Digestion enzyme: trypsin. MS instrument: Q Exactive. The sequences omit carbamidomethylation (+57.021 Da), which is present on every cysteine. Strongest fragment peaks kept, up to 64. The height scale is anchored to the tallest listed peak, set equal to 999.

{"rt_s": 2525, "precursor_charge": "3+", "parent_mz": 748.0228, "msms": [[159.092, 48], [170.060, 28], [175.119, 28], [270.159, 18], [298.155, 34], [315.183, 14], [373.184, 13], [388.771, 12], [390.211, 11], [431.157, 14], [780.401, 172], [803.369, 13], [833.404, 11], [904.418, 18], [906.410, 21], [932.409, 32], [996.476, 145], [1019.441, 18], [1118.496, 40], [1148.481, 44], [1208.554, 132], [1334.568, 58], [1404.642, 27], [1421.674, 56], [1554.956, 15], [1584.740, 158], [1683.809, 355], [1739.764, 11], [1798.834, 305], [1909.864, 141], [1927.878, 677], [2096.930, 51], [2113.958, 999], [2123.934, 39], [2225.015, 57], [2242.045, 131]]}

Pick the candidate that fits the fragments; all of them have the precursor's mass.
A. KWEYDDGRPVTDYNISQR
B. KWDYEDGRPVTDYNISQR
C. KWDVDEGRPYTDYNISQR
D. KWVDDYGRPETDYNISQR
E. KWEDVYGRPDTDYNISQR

KWEDVYGRPDTDYNISQR (E). Matched b and y ion counts: 9 for A, 8 for B, 8 for C, 8 for D and 13 for E.

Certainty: 99%
Ions assigned:
mz,ion
159.092,imm W
175.119,y1
298.155,b2-NH3
315.183,b2
373.184,y3-NH3
390.211,y3
431.157,WED internal
780.401,y6
803.369,b6-H2O
833.404,y14-H2O++
996.476,y8
1208.554,y10
1404.642,y12-NH3
1421.674,y12
1584.740,y13
1683.809,y14
1739.764,b14
1798.834,y15
1909.864,y16-H2O
1927.878,y16
2096.930,y17-NH3
2113.958,y17
2242.045,precursor